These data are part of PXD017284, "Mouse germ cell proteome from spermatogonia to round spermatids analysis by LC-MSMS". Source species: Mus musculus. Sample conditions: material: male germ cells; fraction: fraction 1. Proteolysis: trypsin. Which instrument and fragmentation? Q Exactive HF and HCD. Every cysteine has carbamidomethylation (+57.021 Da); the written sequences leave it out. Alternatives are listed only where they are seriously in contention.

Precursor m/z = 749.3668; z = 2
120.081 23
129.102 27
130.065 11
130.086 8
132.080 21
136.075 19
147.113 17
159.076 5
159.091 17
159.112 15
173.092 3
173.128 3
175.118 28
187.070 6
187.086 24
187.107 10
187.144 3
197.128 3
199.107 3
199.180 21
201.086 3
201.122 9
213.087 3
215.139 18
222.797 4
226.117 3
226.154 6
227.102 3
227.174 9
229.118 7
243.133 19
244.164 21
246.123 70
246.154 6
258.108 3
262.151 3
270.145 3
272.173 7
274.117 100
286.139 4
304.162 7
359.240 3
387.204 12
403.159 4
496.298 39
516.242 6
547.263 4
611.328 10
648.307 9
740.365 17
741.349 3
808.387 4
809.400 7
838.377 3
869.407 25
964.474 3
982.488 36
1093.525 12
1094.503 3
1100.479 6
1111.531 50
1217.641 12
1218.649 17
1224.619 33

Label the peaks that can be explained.
159.09 (immonium W) | 175.12 (y1+) | 215.14 (internal IE-CO) | 243.13 (internal IE) | 246.12 (a2+) | 246.15 (y2+) | 274.12 (b2+) | 359.24 (y3+) | 387.20 (b3+) | 496.30 (y4+) | 516.24 (b4+) | 547.26 (y9-H2O++) | 611.33 (y5+) | 740.37 (y6+) | 869.41 (y7+) | 964.47 (y8-H2O+) | 982.49 (y8+) | 1093.53 (y9-H2O+) | 1094.50 (y9-NH3+) | 1111.53 (y9+) | 1224.62 (y10+)

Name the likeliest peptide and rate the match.
SWIELEEDHLAR
Est. probability: 0.99

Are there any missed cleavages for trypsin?
Zero missed sites.

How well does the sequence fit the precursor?
A theoretical m/z of 749.3703 puts the error at -4.6 ppm.